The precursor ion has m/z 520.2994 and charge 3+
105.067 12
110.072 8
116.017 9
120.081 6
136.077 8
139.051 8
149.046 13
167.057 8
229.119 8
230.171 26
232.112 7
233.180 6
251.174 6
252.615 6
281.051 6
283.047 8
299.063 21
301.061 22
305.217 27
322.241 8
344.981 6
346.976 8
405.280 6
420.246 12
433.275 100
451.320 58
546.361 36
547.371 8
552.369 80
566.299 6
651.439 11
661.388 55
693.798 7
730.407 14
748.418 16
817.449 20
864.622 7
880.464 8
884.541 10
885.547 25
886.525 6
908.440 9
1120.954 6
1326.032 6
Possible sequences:
- [+304.2071]-QLDSC[+57.0215]VTK[+304.2071]: 99%
Elemental formula: C54[13C]14H117N13[15N]4O21S; Calculated mass: 1557.8682 Da; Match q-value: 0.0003
Ions assigned: internal LD (229.119), intact tag (305.217), a1 (405.280), b1 (433.275), y1 (451.320), b2 (546.361), y2 (552.369), y3 (651.439), b3 (661.388), b4-H2O (730.407), b4 (748.418), b5 (908.440)

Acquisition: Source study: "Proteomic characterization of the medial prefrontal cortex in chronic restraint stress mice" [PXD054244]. The sample was prepared from Mus musculus. The sample: material: medial prefrontal cortex. Peptides were generated by digestion with trypsin. Recorded on Orbitrap Fusion Lumos.